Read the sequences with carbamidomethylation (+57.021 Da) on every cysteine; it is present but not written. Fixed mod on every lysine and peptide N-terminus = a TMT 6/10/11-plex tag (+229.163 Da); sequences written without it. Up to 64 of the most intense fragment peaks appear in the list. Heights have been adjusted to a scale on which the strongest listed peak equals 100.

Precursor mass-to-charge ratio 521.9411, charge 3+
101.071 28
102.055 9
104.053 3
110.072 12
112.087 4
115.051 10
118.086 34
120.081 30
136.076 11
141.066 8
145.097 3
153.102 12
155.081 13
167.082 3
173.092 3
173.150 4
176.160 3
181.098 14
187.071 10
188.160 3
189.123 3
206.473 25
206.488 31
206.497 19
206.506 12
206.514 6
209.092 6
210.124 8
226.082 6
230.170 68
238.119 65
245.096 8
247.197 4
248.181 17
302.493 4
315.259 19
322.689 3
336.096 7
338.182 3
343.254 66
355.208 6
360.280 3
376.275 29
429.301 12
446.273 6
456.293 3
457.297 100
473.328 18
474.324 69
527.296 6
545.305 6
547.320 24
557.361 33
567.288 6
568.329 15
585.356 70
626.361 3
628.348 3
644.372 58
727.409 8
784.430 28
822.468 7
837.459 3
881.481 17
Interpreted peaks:
* 118.086 = y1
* 189.123 = y2
* 446.273 = y4
* 547.320 = y5
* 644.372 = y6
* 322.689 = y6²⁺
* 343.254 = b1
* 457.297 = b2
* 585.356 = b3
* 626.361 = y6-H2O
* 727.409 = y7-H3PO4
* 784.430 = y8-H3PO4
* 881.481 = y9-H3PO4
* 568.329 = b3-NH3
* 822.468 = b6-H3PO4
* 315.259 = a1
* 429.301 = a2
* 557.361 = a3
* 145.097 = internal TA-CO
* 155.081 = internal PG
* 173.092 = internal TA
* 336.096 = internal PGT[+79.9663]
* 355.208 = internal PTR
* 527.296 = internal PTRTA
* 101.071 = Q immonium
* 112.087 = R-NH3 immonium
* 230.170 = whole tag
Sequences that fit: {"LNQPGT[+79.9663]PTRTAV": "99%"}
Modifications: phosphorylation on T6
Monoisotopic mass: 1562.8021 Da
Protein: Dual specificity mitogen-activated protein kinase kinase 2 (MAP2K2, P36507)
Location: 389-400
Precursor neutral mass: 1562.801 Da

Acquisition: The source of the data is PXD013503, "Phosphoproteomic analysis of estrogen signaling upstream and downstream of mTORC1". The sample comes from Homo sapiens. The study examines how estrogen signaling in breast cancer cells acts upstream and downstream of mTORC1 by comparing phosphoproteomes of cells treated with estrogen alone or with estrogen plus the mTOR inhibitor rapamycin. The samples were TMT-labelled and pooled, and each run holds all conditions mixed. Recorded for this sample: strain: MCF-7; material: cells; mixed conditions: estrogen; estrogen plus rapamycin. For these measurements the instrument was Q Exactive.